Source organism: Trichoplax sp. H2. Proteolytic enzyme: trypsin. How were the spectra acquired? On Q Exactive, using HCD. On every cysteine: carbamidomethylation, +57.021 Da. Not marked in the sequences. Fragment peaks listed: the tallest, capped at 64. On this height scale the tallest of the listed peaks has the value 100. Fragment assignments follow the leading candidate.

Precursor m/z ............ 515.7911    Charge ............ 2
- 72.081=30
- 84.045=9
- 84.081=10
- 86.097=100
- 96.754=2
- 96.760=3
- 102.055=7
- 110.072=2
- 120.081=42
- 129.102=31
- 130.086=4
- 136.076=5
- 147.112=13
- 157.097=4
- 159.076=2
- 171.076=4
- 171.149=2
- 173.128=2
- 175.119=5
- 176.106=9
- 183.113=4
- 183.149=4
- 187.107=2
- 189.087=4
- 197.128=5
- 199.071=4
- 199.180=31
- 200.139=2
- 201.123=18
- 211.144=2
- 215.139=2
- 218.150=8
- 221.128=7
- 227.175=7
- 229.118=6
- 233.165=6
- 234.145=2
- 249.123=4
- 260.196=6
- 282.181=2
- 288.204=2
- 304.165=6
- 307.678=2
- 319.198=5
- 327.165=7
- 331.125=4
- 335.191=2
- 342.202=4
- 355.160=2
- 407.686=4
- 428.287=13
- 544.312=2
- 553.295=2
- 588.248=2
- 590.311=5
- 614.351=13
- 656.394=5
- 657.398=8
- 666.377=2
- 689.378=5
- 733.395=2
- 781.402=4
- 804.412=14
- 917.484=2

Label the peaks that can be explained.
147.11 [y1], 260.20 [y2], 590.31 [y5], 689.38 [y6], 804.41 [y7], 917.48 [y8], 227.18 [b2], 342.20 [b3], 129.10 [y1-H2O], 130.09 [y1-NH3], 199.18 [a2], 187.11 [int. VS], 201.12 [int. LD-CO], 229.12 [int. LD], 331.13 [int. SQD], 72.08 [immonium V], 84.05 [immonium Q-NH3], 84.08 [immonium K-NH3], 86.10 [immonium L/I]

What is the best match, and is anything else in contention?
ILDVSQDLK (99%)